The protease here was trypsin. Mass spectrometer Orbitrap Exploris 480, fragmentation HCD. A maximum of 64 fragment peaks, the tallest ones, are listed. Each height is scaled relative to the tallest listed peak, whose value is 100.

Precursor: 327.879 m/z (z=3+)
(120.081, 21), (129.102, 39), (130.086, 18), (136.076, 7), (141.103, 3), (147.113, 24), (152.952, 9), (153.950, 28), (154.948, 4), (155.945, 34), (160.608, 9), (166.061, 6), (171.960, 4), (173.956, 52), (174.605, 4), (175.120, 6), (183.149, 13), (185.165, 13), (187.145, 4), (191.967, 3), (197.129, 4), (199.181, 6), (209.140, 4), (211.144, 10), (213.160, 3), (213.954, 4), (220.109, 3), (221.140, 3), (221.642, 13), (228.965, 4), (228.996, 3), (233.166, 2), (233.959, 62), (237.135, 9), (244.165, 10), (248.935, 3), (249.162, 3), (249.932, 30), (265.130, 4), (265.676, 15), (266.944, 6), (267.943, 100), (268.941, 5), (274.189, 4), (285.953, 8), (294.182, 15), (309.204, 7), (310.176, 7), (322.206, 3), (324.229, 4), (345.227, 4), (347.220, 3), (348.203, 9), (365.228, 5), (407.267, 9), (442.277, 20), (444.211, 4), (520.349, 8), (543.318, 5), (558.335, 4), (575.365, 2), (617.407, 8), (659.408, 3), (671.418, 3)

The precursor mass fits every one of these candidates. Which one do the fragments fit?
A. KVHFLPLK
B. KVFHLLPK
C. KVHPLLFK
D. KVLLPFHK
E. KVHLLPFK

Option: C; peptide: KVHPLLFK.

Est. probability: 99%
Interpreted peaks:
y1-H2O 129.102
y1 147.113
Imm-F 120.081
y1-NH3 130.086
y2 294.182
b2-NH3 211.144
y3 407.267
b3-NH3 348.203
y4 520.349
y5 617.407
y5++ 309.204
b3 365.228
int PLL 324.229
b5-NH3 558.335
b3-NH3++ 174.605
b6-NH3 671.418
b3-H2O 347.220
precursor-NH3+++ 322.206
b5 575.365